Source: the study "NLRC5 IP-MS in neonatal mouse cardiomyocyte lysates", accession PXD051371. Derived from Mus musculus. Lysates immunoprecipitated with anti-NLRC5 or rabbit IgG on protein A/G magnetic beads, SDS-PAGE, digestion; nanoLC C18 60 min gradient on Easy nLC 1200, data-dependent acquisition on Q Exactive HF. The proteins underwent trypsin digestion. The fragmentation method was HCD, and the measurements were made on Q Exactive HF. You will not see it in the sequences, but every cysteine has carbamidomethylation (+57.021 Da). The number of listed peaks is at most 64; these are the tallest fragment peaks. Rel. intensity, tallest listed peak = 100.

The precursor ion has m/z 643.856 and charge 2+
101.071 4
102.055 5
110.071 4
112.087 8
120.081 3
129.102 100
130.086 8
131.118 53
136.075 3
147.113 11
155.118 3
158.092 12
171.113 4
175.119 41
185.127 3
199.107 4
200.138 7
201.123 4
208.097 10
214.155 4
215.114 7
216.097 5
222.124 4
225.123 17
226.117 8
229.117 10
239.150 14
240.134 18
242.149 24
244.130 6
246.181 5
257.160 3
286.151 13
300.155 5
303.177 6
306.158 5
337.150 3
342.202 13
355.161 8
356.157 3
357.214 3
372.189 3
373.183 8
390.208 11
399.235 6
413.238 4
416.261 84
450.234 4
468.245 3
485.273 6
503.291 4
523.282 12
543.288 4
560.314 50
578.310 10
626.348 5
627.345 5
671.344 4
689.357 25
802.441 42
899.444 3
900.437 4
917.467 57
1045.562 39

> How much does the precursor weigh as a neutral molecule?
Neutral mass = 2 × (m/z − 1.00728) = 1285.697 Da.

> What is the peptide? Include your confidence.
* LQKDLEGLSQR [99%]

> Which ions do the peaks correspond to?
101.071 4 imm(Q)
102.055 5 imm(E)
110.071 4 ?
112.087 8 imm(R-NH3)
120.081 3 ?
129.102 100 ?
130.086 8 ?
131.118 53 ?
136.075 3 ?
147.113 11 ?
155.118 3 ?
158.092 12 y1-NH3
171.113 4 int(GL)
175.119 41 y1
185.127 3 ?
199.107 4 ?
200.138 7 ?
201.123 4 int(LS)
208.097 10 ?
214.155 4 a2
215.114 7 ?
216.097 5 int(SQ)
222.124 4 ?
225.123 17 b2-NH3
226.117 8 ?
229.117 10 int(DL)
239.150 14 ?
240.134 18 ?
242.149 24 b2
244.130 6 int(KD)
246.181 5 ?
257.160 3 int(QK)
286.151 13 y2-NH3
300.155 5 int(LEG)
303.177 6 y2
306.158 5 ?
337.150 3 ?
342.202 13 ?
355.161 8 ?
356.157 3 ?
357.214 3 int(KDL)
372.189 3 int(QKD)
373.183 8 y3-NH3
390.208 11 y3
399.235 6 ?
413.238 4 int(LEGL)
416.261 84 ?
450.234 4 y8-H2O++
468.245 3 b4-NH3
485.273 6 b4
503.291 4 y4
523.282 12 y9++
543.288 4 y5-NH3
560.314 50 y5
578.310 10 y10-H2O++
626.348 5 ?
627.345 5 ?
671.344 4 y6-H2O
689.357 25 y6
802.441 42 y7
899.444 3 ?
900.437 4 y8-NH3
917.467 57 y8
1045.562 39 y9